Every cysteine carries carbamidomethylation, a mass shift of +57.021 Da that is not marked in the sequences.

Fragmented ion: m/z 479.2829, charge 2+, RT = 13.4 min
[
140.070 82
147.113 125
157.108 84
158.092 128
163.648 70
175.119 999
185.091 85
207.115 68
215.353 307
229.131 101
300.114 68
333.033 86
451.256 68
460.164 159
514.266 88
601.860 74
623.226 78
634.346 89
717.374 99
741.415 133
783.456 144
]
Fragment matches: 175.12: y1, 514.27: b4, 783.46: b6, 157.11: y1-H2O, 158.09: y1-NH3
Best match: RVEELRR
Match confidence: likely

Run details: Sample source (organism): Mycobacterium tuberculosis. Cells grown statically in Middlebrook 7H9 with OADC, bead-beating lysis, SDS/DTT, 1D SDS-PAGE, in-gel trypsin digestion (fractionated or total load), C18 cleanup; nano-LC C18 with Q Exactive HF, data-dependent top-25 HCD. Sample conditions: material: cells; medium: Middlebrook 7H9 with OADC; extract: whole-cell lysate, in-gel trypsin digest. The proteins were cleaved with trypsin.